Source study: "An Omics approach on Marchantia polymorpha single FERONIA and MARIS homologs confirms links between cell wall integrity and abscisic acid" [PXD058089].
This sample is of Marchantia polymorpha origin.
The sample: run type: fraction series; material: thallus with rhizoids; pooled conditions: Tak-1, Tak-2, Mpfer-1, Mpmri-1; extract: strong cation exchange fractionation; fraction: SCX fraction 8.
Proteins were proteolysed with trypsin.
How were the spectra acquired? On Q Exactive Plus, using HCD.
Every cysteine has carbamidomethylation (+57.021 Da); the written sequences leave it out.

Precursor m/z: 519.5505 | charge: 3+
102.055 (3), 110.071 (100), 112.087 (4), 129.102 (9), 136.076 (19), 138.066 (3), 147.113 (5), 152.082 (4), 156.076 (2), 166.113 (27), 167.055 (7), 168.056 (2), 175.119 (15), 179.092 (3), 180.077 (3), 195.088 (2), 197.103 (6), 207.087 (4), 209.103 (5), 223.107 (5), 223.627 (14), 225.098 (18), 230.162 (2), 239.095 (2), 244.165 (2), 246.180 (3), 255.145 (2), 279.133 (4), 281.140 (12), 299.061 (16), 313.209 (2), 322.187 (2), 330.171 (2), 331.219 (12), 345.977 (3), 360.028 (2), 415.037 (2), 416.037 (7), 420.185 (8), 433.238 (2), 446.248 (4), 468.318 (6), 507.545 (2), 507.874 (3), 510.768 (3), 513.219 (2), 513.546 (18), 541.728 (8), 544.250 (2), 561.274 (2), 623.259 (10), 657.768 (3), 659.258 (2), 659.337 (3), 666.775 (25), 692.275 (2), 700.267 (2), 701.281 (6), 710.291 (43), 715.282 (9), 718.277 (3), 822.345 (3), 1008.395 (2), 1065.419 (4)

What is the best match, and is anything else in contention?
* HSSYGGEYDDDRR (99%)

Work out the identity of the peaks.
m/z 102.055: Imm-E
m/z 110.071: Imm-H
m/z 112.087: Imm-R-NH3
m/z 136.076: Imm-Y
m/z 166.113: y2(2+)
m/z 175.119: y1
m/z 197.103: a2
m/z 207.087: b2-H2O
m/z 223.627: y3(2+)
m/z 225.098: b2
m/z 281.140: y4(2+)
m/z 313.209: y2-H2O
m/z 331.219: y2
m/z 420.185: y6(2+)
m/z 446.248: y3
m/z 513.219: y8(2+)
m/z 513.546: precursor-H2O(3+)
m/z 541.728: y9(2+)
m/z 544.250: y4-NH3
m/z 561.274: y4
m/z 623.259: y10(2+)
m/z 657.768: y11-H2O(2+)
m/z 666.775: y11(2+)
m/z 700.267: b7-H2O
m/z 701.281: y12-H2O(2+)
m/z 710.291: y12(2+)
m/z 718.277: b7
m/z 1008.395: y8-NH3
m/z 1065.419: y9-NH3

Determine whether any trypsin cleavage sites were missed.
1 (after R12).